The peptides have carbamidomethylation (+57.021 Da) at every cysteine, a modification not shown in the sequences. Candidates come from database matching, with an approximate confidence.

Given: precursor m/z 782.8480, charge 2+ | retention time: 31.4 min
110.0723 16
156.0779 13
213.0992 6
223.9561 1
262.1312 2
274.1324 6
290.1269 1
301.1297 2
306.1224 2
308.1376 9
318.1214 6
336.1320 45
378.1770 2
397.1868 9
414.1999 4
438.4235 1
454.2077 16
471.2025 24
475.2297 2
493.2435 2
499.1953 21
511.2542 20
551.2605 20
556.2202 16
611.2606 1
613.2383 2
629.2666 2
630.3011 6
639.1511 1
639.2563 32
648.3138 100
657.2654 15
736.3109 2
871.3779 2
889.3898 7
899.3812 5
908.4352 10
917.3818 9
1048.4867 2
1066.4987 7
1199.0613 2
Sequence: [Gln->pyro-Glu]-QSHYGTPYPPGPSGH (99%)
Mods: cyclisation to pyroglutamate on the N-terminus | Molecular formula: C71H93N19O22 | Calculated monoisotopic mass: 1563.6743 Da | Bonds covered: 10 of 14 | Taxon: Homo sapiens | Precursor neutral mass: 1563.681 Da | Residues the ladder does not order: Q1-H3, P7-Y8, P12-S13
Marked peaks: y1 at 156.0779; y2 at 213.0992; y4 at 397.1868; y5 at 454.2077; y6 at 551.2605; y7 at 648.3138; y9 at 908.4352; y11 at 1066.4987; b3 at 336.1320; b4 at 499.1953; b5 at 556.2202; b6 at 657.2654; b8 at 917.3818; y7-H2O at 630.3011; y11-H2O at 1048.4867; b3-H2O at 318.1214; b6-H2O at 639.2563; b7-H2O at 736.3109; b8-H2O at 899.3812; a3 at 308.1376; a4 at 471.2025; a8 at 889.3898; int. HY at 301.1297; int. PPGPSG at 493.2435; Imm-H at 110.0723

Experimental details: The origin of the sample is Homo sapiens. Ions fragmented via HCD.